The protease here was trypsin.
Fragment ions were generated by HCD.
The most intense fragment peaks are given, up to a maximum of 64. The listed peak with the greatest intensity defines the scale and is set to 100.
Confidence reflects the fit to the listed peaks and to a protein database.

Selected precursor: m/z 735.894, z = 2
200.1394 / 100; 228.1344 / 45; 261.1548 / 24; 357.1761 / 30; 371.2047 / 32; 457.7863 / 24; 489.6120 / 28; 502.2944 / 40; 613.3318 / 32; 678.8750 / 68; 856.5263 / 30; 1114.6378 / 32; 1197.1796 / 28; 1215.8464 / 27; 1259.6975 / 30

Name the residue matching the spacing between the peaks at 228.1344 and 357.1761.
The spacing of 129.0417 matches glutamate (E), whose residue mass is 129.0426.

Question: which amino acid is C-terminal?
Lysine [K].

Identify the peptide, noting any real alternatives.
NLEEEIIQLQNK, 0.99

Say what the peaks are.
a2+ (200.1394), b2+ (228.1344), y2+ (261.1548), b3+ (357.1761), y3-H2O+ (371.2047), y4+ (502.2944), y5-NH3+ (613.3318), y11++ (678.8750), y7+ (856.5263)